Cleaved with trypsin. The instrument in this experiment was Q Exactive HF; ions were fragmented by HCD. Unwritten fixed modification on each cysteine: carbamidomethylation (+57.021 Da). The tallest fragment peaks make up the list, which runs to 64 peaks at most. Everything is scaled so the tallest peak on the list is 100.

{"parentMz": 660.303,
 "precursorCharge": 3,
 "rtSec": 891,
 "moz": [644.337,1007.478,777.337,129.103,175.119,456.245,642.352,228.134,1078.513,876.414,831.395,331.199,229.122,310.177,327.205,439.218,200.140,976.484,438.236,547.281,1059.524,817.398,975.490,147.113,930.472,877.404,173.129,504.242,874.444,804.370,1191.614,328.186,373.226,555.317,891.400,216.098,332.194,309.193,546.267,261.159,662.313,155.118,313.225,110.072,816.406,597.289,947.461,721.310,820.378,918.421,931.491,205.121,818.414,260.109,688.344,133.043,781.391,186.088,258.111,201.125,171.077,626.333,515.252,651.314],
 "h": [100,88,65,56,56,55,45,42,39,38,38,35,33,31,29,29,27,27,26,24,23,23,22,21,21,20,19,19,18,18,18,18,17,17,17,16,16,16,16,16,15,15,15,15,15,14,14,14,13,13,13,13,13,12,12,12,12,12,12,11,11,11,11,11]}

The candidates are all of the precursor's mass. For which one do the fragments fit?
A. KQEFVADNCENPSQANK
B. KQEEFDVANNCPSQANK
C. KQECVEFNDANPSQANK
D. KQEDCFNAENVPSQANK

B; KQEEFDVANNCPSQANK. Matched ions (b and y): 6 for A, 12 for B, 5 for C and 5 for D.

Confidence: 0.99
Fragment annotation:
- 644.34: y6
- 777.34: b6
- 129.10: y1-H2O
- 876.41: b7
- 547.28: y5
- 147.11: y1
- 804.37: y7
- 332.19: y3
- 261.16: y2
- 662.31: b5
- 947.46: b8
- 918.42: y8
- 133.04: immonium C(cam)
- 626.33: y6-H2O
- 515.25: b4